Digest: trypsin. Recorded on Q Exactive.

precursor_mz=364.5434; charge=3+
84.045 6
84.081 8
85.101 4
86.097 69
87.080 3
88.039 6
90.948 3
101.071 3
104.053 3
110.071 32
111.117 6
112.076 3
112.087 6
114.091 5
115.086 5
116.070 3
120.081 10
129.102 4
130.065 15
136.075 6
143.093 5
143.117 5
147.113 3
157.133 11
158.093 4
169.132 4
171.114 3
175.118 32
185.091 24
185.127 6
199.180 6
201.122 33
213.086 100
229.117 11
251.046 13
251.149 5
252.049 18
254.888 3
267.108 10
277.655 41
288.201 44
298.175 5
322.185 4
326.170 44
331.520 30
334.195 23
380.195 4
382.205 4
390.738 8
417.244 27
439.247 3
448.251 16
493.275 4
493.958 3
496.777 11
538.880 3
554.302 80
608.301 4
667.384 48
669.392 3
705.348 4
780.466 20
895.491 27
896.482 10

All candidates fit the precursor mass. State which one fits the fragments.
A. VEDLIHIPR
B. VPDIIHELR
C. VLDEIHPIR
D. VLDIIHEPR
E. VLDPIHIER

B
The b and y ion matches total 3 for A, 12 for B, 3 for C, 2 for D and 7 for E.

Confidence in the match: 0.99
Peak labels:
84.045	immonium E-H2O
86.097	immonium L/I
88.039	immonium D
110.071	immonium H
112.087	immonium R-NH3
158.093	y1-NH3
169.132	a2
175.118	y1
185.091	internal-PD-CO
201.122	internal-DI-CO
213.086	internal-PD
229.117	internal-DI
251.149	internal-IH
267.108	internal-HE
277.655	y4^2
288.201	y2
326.170	internal-PDI
331.520	y8^3
334.195	y5^2
390.738	y6^2
417.244	y3
439.247	y7-H2O^2
448.251	y7^2
493.275	internal-IIHE
496.777	y8^2
554.302	y4
667.384	y5
705.348	internal-PDIIHE
780.466	y6
895.491	y7